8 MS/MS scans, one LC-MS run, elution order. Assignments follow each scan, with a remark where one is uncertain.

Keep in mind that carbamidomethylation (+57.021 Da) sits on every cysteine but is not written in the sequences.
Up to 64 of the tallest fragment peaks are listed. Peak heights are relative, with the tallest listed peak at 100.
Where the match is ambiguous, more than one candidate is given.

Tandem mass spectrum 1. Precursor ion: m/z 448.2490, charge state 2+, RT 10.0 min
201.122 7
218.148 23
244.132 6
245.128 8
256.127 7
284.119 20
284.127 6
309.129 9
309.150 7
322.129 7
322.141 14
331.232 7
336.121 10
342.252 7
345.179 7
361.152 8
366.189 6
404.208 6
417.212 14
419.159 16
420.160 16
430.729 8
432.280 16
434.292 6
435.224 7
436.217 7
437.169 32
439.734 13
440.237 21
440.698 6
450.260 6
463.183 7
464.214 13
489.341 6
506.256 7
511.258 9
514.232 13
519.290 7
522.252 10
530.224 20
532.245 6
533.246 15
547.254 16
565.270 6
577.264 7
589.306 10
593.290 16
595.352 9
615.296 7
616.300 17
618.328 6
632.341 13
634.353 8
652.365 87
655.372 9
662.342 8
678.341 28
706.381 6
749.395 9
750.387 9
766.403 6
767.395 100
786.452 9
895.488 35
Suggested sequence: KDGYTLAK
Conf.: 99%
Modifications: none; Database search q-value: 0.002
Fragment annotation:
201.122,y2-NH3
218.148,y2
244.132,b2
284.127,b3-NH3
322.141,int GYT
331.232,y3
336.121,int DGY
366.189,b7-H2O²⁺
432.280,y4
435.224,int GYTL
436.217,a4
437.169,int DGYT
439.734,prec-NH3²⁺
464.214,b4
547.254,b5-H2O
565.270,b5
595.352,y5
634.353,y6-H2O
652.365,y6
678.341,b6
749.395,b7
767.395,y7
895.488,prec

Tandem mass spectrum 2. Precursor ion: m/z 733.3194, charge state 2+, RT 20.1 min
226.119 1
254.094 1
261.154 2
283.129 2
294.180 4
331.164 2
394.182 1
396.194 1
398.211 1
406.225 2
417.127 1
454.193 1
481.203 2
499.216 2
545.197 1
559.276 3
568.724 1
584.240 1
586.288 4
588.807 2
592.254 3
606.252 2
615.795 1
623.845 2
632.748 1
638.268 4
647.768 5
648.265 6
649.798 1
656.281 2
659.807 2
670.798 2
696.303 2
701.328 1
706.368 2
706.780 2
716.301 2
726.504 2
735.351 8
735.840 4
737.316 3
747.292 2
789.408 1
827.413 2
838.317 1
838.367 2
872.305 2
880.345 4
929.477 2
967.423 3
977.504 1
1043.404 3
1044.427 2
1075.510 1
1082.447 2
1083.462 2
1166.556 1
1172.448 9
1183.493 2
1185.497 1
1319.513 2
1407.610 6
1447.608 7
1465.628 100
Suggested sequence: GPQTDEHDYEFK
Conf.: 99%
Modifications: none; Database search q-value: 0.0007
Fragment annotation:
294.180,y2
481.203,b5-H2O
499.216,b5
545.197,int EHDY
586.288,y4
592.254,y9²⁺
647.768,y10-NH3²⁺
648.265,y10-NH3²⁺ isotope
656.281,y10²⁺
696.303,y11-NH3²⁺
838.367,y6
880.345,b8
967.423,y7
1043.404,b9
1082.447,y8
1172.448,b10
1183.493,y9
1319.513,b11
1465.628,prec

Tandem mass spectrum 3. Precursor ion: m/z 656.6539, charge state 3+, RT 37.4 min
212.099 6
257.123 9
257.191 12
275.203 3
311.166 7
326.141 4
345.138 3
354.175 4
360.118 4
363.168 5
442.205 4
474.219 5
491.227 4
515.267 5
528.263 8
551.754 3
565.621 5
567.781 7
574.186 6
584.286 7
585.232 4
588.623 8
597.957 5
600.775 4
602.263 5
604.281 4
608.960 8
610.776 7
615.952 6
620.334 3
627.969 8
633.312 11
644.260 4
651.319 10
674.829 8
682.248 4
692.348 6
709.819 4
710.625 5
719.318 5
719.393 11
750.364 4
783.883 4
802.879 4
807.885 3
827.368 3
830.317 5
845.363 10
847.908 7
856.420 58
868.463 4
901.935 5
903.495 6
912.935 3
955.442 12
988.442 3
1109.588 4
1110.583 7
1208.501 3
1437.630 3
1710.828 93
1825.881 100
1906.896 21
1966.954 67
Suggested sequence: AANPN[+0.9840]NFEKDFVETDKK
Conf.: 80%
Alternative assignments: AANPNN[+0.9840]FEKDFVETDKK, probability 15%
Same sequence; the site is what is uncertain.
Species: Flavobacterium johnsoniae
Fragment annotation (top candidate):
257.123,b3
275.203,y2
354.175,b4
474.219,int ETDK
551.754,b10²⁺
620.334,y5
719.393,y6
750.364,y12²⁺
807.885,y13²⁺
847.908,y14-NH3²⁺
856.420,y14²⁺
1109.588,y9
1825.881,y15

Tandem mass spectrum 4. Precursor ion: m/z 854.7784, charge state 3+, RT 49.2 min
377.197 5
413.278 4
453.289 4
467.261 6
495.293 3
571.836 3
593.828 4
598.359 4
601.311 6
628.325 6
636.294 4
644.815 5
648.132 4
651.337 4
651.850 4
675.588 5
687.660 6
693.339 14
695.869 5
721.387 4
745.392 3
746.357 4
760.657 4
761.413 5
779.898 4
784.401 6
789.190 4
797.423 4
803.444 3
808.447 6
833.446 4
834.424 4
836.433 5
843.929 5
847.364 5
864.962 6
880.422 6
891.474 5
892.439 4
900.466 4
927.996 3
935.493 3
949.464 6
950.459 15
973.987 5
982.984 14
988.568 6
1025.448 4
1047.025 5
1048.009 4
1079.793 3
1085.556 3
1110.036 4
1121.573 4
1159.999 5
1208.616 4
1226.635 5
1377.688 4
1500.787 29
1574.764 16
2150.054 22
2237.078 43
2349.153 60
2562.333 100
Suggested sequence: IVLSGQYARPTDAQINAATSQTQ[+0.9840]K
Conf.: 60%
Alternative assignments: IVLSGQYARPTDAQIN[+0.9840]AATSQTQK, probability 20%; IVLSGQYARPTDAQINAATSQ[+0.9840]TQK, probability 15%
Same sequence; the site is what is uncertain.
Fragment annotation (top candidate):
377.197,y3
413.278,b4
593.828,b11²⁺
598.359,b6
651.337,b12²⁺
693.339,y6
746.357,y7-H2O
761.413,b7
891.474,b17-NH3²⁺
892.439,y17-H2O²⁺
935.493,b18²⁺
949.464,y9
973.987,y18-H2O²⁺
982.984,y18²⁺
988.568,b9
1047.025,y19²⁺
1110.036,y21-H2O²⁺
1208.616,b23²⁺
1500.787,b14
1574.764,y15
2150.054,y20
2237.078,y21

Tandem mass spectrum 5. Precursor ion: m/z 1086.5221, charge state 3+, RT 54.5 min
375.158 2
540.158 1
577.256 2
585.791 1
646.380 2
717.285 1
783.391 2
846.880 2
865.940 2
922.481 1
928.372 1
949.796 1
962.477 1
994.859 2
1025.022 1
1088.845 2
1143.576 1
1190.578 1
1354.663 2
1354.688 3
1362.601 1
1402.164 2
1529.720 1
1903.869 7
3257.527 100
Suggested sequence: AAIAELQSHGYNVPNYPEDPQ[+0.9840]NDSEKEIK
Conf.: 45%
Alternative assignments: AAIAELQSHGYNVPNYPEDPQNDSEKEIK selected as M+1, probability 5%
The extra dalton could be deamidation or an isotope peak.
Fragment annotation (top candidate):
585.791,y10-H2O²⁺
646.380,y5
783.391,b15²⁺
846.880,y14²⁺
962.477,y8
1354.663,b13
1362.601,b25-NH3²⁺
1529.720,y13
1903.869,y16
3257.527,prec

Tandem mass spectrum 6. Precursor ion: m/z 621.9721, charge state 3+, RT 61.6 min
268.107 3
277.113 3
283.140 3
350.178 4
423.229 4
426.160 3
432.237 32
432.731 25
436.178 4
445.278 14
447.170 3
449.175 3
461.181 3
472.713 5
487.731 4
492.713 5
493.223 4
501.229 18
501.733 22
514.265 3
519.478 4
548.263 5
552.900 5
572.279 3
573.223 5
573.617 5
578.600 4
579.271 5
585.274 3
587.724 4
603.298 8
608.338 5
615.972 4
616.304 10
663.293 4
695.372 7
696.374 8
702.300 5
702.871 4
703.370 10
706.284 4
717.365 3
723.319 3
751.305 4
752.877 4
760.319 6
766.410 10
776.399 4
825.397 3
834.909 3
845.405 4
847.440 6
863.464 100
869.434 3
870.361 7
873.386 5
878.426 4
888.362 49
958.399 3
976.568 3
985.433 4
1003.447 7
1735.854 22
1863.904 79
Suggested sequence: GAS[-18.0106]DFYQHIPASYLNAK
Conf.: 50%
Alternative assignments: GASD[-18.0106]FYQHIPASYLNAK, probability 35%
Same sequence; the site is what is uncertain.
Species: Flavobacterium johnsoniae
Fragment annotation (top candidate):
423.229,y8-H2O²⁺
432.237,y8²⁺
436.178,b8-NH3²⁺
445.278,y4
492.713,b9-NH3²⁺
501.229,b9²⁺
501.733,b9²⁺ isotope
585.274,b11²⁺
608.338,y5
615.972,prec-H2O³⁺
616.304,prec-NH3³⁺
695.372,y6
702.871,y12²⁺
751.305,b7
766.410,y7
776.399,y13²⁺
825.397,y14-NH3²⁺
863.464,y8
870.361,b8-H2O
888.362,b8
1735.854,y15
1863.904,prec

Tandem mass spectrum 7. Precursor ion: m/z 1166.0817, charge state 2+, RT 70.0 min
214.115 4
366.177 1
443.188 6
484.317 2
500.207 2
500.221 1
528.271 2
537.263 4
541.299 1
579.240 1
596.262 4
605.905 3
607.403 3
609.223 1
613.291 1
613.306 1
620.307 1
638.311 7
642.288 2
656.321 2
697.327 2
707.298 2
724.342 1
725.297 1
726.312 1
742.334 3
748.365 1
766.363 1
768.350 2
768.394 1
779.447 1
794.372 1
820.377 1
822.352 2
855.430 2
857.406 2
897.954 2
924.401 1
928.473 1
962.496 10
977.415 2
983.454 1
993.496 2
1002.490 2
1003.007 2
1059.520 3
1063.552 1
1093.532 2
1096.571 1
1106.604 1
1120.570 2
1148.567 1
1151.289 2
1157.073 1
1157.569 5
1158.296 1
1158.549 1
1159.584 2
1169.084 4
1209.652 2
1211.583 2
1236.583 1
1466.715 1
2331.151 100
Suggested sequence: VNNN[+0.9840]GIEIQLDGTPVQTENFK
Conf.: 90%
Alternative assignments: VNN[+0.9840]NGIEIQLDGTPVQTENFK, probability 5%
Same sequence; the site is what is uncertain.
Modifications: deamidation on N4; Species: Flavobacterium johnsoniae
Fragment annotation (top candidate):
214.115,b2
443.188,b4
500.207,b5
537.263,y4
596.262,b6-NH3
613.291,b6
620.307,y5-H2O
638.311,y5
725.297,b7-NH3
742.334,b7
748.365,y6-H2O
766.363,y6
855.430,b8
962.496,y8
993.496,y18-H2O²⁺
1002.490,y18²⁺
1059.520,y19²⁺
1063.552,y9
1096.571,b10
1120.570,y10
1157.073,prec-H2O²⁺
1157.569,prec-NH3²⁺
1211.583,b11
1466.715,b14
2331.151,prec

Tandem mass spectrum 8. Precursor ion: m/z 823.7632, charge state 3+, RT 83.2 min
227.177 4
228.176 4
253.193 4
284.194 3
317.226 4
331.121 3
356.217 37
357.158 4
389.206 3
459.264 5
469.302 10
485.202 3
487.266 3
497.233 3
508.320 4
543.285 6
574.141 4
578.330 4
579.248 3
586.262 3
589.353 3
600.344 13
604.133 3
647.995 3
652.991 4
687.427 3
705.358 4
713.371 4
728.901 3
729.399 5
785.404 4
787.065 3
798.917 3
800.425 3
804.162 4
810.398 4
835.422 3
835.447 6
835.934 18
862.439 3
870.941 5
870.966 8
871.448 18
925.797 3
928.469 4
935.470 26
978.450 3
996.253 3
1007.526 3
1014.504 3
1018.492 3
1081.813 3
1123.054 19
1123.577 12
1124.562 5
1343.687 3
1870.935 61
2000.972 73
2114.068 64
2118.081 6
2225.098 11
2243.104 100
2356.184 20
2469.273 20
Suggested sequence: IIELMEAVDNWIEEPVRDVAK
Conf.: 99%
Modifications: none; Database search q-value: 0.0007; Species: Flavobacterium johnsoniae
Fragment annotation:
227.177,b2
356.217,b3
469.302,b4
578.330,y10²⁺
600.344,b5
687.427,y6
705.358,y18³⁺
729.399,b6
800.425,b7
835.422,y14²⁺
862.439,y15-NH3²⁺
870.941,y15²⁺
935.470,y16²⁺
1014.504,b9
2000.972,y17
2114.068,y18
2225.098,y19-H2O
2243.104,y19
2356.184,y20
2469.273,prec

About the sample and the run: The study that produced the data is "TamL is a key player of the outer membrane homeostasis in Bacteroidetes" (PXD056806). Organism: Flavobacterium johnsoniae. Experimental condition: medium: CYE medium. Protease: trypsin. Measured on timsTOF Pro.